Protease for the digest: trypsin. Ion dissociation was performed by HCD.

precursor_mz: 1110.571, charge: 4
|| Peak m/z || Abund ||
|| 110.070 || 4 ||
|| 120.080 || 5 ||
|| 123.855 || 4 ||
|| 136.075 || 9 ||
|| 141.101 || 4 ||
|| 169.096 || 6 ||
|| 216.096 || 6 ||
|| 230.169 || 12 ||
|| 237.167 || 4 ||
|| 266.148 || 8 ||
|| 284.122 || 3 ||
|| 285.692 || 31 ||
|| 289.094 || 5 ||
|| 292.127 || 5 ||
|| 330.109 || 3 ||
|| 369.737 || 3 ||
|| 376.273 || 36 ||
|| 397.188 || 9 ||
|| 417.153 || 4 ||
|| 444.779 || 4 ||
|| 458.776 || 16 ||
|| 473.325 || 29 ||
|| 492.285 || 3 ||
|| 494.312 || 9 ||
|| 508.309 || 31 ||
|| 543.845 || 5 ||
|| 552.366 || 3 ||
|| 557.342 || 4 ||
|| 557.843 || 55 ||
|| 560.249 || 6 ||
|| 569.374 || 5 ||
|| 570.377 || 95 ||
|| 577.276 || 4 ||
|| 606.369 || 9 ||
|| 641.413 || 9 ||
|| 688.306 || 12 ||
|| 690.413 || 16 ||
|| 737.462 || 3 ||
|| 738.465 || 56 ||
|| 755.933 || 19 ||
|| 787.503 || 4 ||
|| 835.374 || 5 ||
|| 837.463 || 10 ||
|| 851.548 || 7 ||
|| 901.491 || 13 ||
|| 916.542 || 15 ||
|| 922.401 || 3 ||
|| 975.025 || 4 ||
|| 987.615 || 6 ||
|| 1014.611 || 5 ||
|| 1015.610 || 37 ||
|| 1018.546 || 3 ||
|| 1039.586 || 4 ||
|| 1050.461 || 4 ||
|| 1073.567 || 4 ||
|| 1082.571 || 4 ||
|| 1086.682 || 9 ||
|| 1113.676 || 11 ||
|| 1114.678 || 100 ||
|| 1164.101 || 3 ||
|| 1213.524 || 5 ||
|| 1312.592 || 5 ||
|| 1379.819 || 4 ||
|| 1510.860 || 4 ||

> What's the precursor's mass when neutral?
Mass (neutral) 4438.255 Da, computed as (m/z − 1.00728) × 4.

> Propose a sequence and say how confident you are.
(+229.16)-K(+229.16)AEEVVPPAMYQFSQYVC(+57.02)QQTGLEMSQLPAPPK(+229.16) 0.99

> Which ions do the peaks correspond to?
376.27: y1
473.33: y2
237.17: y2++
570.38: y3
285.69: y3++
641.41: y4
738.47: y5
369.74: y5++
851.55: y6
787.50: b3
916.54: b4
458.78: b4++
1015.61: b5
508.31: b5++
1114.68: b6
557.84: b6++
606.37: b7++
1379.82: b9
690.41: b9++
1510.86: b10
755.93: b10++
837.46: b11++
901.49: b12++
975.03: b13++
1018.55: b14++
1082.57: b15++
1164.10: b16++
552.37: y3-H2O
1073.57: b15-H2O++
987.62: a5
1086.68: a6
141.10: internal PA-CO
169.10: internal PA
216.10: internal SQ
266.15: internal PPA
289.09: internal C(+57.02)Q
292.13: internal YQ
397.19: internal PPAM
417.15: internal C(+57.02)QQ
560.25: internal PPAMY
688.31: internal PPAMYQ
120.08: imm(F)
136.08: imm(Y)
230.17: tag ion